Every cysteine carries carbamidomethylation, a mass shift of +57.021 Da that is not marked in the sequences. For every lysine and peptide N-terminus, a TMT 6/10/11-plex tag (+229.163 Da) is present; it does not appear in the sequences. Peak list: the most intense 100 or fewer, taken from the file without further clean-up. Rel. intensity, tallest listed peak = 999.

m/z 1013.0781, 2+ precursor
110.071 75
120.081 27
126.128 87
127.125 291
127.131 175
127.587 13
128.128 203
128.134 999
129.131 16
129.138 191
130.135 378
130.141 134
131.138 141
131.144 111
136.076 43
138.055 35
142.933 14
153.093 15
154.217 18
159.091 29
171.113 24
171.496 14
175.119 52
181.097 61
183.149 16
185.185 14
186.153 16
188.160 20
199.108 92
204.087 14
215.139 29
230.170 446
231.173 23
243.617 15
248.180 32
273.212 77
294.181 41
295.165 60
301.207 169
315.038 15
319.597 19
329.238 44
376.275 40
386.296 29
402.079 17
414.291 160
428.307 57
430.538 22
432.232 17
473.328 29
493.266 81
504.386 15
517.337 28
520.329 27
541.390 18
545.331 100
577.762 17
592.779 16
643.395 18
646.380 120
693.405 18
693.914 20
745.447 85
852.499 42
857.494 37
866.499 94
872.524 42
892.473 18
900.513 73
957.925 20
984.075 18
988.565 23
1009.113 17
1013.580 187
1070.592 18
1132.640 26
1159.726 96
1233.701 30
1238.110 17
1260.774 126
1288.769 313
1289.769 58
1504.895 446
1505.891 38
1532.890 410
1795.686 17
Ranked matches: {"ALMTVGKEPFPTIY": "high, 99%"}
Mods: only the fixed ones; Theoretical neutral mass: 2024.1422 Da; Backbone bonds with an ion: 9 of 13; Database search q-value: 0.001; Protein match: Asparagine--tRNA ligase, cytoplasmic (NARS1, O43776); Location: 32-45; Organism: Homo sapiens; Precursor neutral mass: 2024.142 Da; Cleavage: one end was not made by the enzyme; Order not shown by the fragments: G6-K7, P9-F10, P11-T12, I13-Y14
Peak labels:
| m/z | ion |
|---|---|
| 120.08 | F immonium |
| 126.13 | reporter ion |
| 127.13 | reporter ion |
| 127.13 | reporter ion |
| 128.13 | reporter ion |
| 128.13 | reporter ion |
| 129.13 | reporter ion |
| 129.14 | reporter ion |
| 130.14 | reporter ion |
| 130.14 | reporter ion |
| 131.14 | reporter ion |
| 131.14 | reporter ion |
| 136.08 | Y immonium |
| 171.11 | PT-28 internal |
| 181.10 | PT-18 internal |
| 199.11 | PT internal |
| 215.14 | TI internal |
| 230.17 | whole tag |
| 231.17 | whole tag iso1 |
| 273.21 | a1 |
| 295.17 | y2 |
| 301.21 | b1 |
| 386.30 | a2 |
| 414.29 | b2 |
| 493.27 | y4 |
| 517.34 | a3 |
| 545.33 | b3 |
| 643.40 | VGKE internal |
| 646.38 | b4 |
| 745.45 | b5 |
| 1159.73 | b7 |
| 1260.77 | a8 |
| 1288.77 | b8 |
| 1289.77 | b8 iso1 |
| 1504.90 | a10 |
| 1505.89 | a10 iso1 |
| 1532.89 | b10 |

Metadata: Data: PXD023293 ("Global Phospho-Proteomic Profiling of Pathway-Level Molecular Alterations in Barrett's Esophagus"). Species of origin: Homo sapiens. Enzyme used for proteolysis: trypsin. Tandem mass spectra were obtained on Q Exactive HF-X. Fragment m/z values are singly charged equivalents where a charge could be assigned, and as recorded otherwise.